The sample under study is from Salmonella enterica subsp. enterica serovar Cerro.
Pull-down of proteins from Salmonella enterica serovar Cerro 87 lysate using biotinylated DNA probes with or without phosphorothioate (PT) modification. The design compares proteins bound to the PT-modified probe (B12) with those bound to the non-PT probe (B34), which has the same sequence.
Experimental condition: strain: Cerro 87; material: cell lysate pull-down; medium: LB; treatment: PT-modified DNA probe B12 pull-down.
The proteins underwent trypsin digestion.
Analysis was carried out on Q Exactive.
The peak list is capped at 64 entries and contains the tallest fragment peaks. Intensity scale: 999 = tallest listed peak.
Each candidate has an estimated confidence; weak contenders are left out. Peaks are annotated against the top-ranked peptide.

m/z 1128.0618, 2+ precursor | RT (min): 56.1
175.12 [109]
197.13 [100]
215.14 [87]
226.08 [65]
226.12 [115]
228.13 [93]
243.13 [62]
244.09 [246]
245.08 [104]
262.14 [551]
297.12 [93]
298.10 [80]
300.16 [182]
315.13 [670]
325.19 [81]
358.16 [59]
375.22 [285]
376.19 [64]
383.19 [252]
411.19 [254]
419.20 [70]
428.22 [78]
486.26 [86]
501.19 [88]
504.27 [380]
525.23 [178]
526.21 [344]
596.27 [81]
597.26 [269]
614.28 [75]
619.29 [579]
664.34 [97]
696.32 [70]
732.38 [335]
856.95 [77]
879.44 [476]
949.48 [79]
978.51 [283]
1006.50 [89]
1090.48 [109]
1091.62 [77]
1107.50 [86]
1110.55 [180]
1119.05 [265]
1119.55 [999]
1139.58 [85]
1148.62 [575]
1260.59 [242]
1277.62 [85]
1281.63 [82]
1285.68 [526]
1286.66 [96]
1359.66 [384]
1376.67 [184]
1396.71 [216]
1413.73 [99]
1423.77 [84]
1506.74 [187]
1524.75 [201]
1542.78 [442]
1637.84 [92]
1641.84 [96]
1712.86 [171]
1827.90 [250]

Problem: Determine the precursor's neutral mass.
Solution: 2254.109 Da, which is the difference m/z − 1.00728 multiplied by 2.

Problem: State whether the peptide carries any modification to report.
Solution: None to report.

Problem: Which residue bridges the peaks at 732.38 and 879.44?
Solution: For a gap of 147.06, the match is phenylalanine (F), with residue mass 147.07.

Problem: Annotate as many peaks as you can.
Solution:
  262.14 y2 +DK
  375.22 y3 +I
  504.27 y4 +E
  619.29 y5 +D
  732.38 y6 +I
  879.44 y7 +F
  978.51 y8 +V
  1148.62 y10 +GI
  1285.68 y11 +H
  1413.73 y12 +Q
  1542.78 y13 +E
  1641.84 y14 +V
  1712.86 y15 +A
  856.95 y15^2
  1827.90 y16 +D
  244.09 b2 +QD
  315.13 b3 +A
  428.22 b4 +I
  614.28 b6 +DA
  1107.50 b10
  1277.62 b12 +GI
  1376.67 b13 +V
  486.26 y4-H2O
  1396.71 y12-NH3
  1524.75 y13-H2O
  226.08 b2-H2O
  297.12 b3-H2O
  298.10 b3-NH3
  411.19 b4-NH3
  525.23 b5-H2O
  526.21 b5-NH3
  596.27 b6-H2O
  597.26 b6-NH3
  696.32 b7-NH3
  1090.48 b10-NH3
  1260.59 b12-NH3
  1359.66 b13-NH3
  1506.74 b14-NH3
  1119.05 p-H2O^2
  1119.55 p-NH3^2
  215.14 int EI-CO
  243.13 int EI
  245.08 int DE
  300.16 int DAI
  358.16 int IDE
  376.19 int FID

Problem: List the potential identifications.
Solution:
1) QDAIDAVEQHGIVFIDEIDK, probability 99%